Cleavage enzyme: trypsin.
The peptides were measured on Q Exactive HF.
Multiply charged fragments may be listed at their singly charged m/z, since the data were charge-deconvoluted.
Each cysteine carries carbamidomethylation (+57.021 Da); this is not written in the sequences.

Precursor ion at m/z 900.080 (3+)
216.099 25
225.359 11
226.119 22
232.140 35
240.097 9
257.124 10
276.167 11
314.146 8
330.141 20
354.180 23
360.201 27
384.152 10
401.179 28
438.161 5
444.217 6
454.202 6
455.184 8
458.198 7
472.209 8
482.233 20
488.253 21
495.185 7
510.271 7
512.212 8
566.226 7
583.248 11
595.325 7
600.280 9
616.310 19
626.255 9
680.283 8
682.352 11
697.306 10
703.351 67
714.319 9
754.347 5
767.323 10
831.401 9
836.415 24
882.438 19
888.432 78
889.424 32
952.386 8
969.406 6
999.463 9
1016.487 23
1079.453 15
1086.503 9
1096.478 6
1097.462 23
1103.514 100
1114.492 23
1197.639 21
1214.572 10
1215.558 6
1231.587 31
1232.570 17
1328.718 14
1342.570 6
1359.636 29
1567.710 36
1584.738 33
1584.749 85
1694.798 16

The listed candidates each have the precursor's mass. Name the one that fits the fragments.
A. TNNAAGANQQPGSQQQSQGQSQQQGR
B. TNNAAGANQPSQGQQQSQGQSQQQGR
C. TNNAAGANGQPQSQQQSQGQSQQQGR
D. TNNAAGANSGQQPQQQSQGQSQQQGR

D, namely TNNAAGANSGQQPQQQSQGQSQQQGR. Matches (b and y ions) = 17 for A, 17 for B, 17 for C and 19 for D.

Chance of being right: 99%
Fragment matches: b2 (216.10) | internal QP (226.12) | y2 (232.14) | internal QQ (257.12) | internal GQQ (314.15) | b3 (330.14) | internal QQP (354.18) | y3 (360.20) | b4-NH3 (384.15) | b4 (401.18) | a5 (444.22) | b5-H2O (454.20) | b5-NH3 (455.18) | b5 (472.21) | internal QQPQ (482.23) | y4 (488.25) | b6-NH3 (512.21) | b7-NH3 (583.25) | b7 (600.28) | y5 (616.31) | y6 (703.35) | b8 (714.32) | y7 (831.40) | y8 (888.43) | b11-NH3 (969.41) | y9-NH3 (999.46) | y9 (1016.49) | y10-NH3 (1086.50) | b12-H2O (1096.48) | b12-NH3 (1097.46) | y10 (1103.51) | b12 (1114.49) | y11-NH3 (1214.57) | y11 (1231.59) | y12 (1359.64) | y14-NH3 (1567.71) | y14 (1584.75) | y15-H2O (1694.80)